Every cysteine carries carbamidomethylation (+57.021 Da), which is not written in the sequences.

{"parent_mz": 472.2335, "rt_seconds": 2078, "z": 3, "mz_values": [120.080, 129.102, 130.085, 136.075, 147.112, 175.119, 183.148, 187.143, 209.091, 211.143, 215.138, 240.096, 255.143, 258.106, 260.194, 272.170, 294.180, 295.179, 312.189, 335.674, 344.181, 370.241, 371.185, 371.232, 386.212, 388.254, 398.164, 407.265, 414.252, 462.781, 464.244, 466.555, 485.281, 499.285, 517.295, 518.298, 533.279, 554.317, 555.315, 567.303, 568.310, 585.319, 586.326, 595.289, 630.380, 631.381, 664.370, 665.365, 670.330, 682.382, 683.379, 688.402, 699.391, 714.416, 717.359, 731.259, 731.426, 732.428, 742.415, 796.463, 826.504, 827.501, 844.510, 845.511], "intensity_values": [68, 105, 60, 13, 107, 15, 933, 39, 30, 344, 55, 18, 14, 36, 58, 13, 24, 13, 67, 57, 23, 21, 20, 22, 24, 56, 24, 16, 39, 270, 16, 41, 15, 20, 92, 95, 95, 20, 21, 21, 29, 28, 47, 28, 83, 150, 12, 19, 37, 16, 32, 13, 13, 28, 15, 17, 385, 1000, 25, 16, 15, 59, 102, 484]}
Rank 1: KN(-17.03)GDISFHFNPR
P(correct): 35%
Peak assignments: 120.080 [imm F]; 175.119 [y1+]; 209.091 [b2-NH3+]; 255.143 [a3+]; 272.170 [y2+]; 335.674 [y5++]; 386.212 [y3+]; 398.164 [b4+]; 466.555 [p-NH3+++]; 533.279 [y4+]; 595.289 [y10++]; 670.330 [y5+]

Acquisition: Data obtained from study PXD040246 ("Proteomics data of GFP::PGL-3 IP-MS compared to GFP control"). The sample was sourced from Caenorhabditis elegans. Sample details: material: embryos; treatment: heat stress (26 °C); extract: GFP-Trap immunoprecipitation. Enzyme: trypsin. MS/MS on Orbitrap Exploris 480, fragmentation by HCD.